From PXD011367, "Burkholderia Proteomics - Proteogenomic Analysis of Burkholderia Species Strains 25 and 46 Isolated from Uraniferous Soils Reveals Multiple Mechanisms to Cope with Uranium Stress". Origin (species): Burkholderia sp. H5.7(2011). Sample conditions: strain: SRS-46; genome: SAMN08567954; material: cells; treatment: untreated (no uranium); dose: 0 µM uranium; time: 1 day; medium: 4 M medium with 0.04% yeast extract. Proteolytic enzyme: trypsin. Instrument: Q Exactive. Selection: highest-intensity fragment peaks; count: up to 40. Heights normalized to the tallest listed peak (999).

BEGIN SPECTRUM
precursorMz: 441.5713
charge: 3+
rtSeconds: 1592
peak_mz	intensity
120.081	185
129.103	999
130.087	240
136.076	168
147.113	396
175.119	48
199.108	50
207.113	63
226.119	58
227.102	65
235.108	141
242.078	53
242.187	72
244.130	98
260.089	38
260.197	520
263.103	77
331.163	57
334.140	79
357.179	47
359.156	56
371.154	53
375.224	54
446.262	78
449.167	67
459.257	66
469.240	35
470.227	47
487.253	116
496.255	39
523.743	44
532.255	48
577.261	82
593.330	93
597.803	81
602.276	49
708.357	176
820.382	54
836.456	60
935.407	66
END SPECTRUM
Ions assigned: 147.113 = y1, 260.197 = y2, 375.224 = y3, 446.262 = y4, 593.330 = y5, 708.357 = y6, 836.456 = y7, 597.803 = y11 2+, 244.130 = b2, 331.163 = b3, 487.253 = b5, 532.255 = b10 2+, 129.103 = y1-H2O, 130.087 = y1-NH3, 242.187 = y2-H2O, 459.257 = y8-H2O 2+, 226.119 = b2-H2O, 227.102 = b2-NH3, 371.154 = b4-NH3, 469.240 = b5-H2O, 470.227 = b5-NH3, 357.179 = b7-NH3 2+, 523.743 = b10-NH3 2+, 235.108 = internal DF-CO, 242.078 = internal DSG-H2O, 260.089 = internal DSG, 263.103 = internal DF, 334.140 = internal DFA, 359.156 = internal DSGV, 449.167 = internal DFAD, 120.081 = Imm-F
Peptide: KDSGVKDFADLK (99%)
PTMs: none
Chemical formula: C58H95N15O20
Monoisotopic mass: 1321.6878 Da
Mass error: +3.2 ppm
Explained intensity: 87%
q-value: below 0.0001
Order taken from the database: G4-V5